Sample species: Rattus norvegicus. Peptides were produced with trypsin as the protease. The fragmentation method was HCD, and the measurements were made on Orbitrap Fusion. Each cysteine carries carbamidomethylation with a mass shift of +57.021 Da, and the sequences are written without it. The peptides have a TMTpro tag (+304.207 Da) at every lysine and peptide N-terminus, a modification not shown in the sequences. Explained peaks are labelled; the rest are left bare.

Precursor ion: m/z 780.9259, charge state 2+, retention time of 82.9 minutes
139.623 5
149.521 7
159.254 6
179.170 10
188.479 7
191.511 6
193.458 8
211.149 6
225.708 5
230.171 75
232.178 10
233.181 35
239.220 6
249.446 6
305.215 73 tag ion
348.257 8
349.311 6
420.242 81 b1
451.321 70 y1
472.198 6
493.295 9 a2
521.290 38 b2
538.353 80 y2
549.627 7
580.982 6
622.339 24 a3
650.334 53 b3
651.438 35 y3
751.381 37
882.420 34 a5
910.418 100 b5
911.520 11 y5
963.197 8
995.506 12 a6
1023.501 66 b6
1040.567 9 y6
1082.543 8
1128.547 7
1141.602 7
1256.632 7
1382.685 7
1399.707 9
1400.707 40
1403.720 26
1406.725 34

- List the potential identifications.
  DTEEMLSK
Match confidence: very strong, 99%